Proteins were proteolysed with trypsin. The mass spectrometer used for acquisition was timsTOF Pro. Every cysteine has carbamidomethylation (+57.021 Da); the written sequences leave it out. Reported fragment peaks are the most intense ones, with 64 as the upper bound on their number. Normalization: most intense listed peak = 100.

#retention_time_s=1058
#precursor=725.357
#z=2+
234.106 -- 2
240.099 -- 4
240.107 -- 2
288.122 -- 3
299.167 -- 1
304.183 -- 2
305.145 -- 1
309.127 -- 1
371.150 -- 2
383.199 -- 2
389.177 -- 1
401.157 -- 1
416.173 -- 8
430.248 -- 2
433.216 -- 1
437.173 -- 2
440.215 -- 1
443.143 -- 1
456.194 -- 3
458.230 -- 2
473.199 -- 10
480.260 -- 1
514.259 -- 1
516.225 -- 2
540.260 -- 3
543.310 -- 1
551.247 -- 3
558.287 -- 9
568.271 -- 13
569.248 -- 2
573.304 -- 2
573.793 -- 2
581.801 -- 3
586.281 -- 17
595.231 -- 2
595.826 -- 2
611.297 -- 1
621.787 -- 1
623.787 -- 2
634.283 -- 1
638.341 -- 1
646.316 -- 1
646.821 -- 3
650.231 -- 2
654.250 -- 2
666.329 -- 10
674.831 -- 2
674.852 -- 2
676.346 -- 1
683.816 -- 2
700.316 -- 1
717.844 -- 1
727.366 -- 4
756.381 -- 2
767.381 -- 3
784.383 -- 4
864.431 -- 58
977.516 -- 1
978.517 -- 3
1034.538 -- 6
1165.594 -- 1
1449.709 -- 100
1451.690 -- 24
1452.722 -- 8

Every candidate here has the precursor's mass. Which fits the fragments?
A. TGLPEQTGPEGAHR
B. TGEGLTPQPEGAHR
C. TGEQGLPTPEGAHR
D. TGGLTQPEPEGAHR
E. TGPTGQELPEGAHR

C
The matched b and y ions number 5 for A, 7 for B, 13 for C, 5 for D and 4 for E.

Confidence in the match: very strong, 99%
Assignments: b3 at 288.12, b4 at 416.17, b5 at 473.20, y9-H2O 2+ at 480.26, a6 at 558.29, b6-H2O at 568.27, b6-NH3 at 569.25, y11 2+ at 581.80, b6 at 586.28, y12 2+ at 646.32, y6 at 666.33, y13 2+ at 674.83, y7 at 767.38, b8 at 784.38, y8 at 864.43, y9 at 977.52, y10 at 1034.54, precursor at 1449.71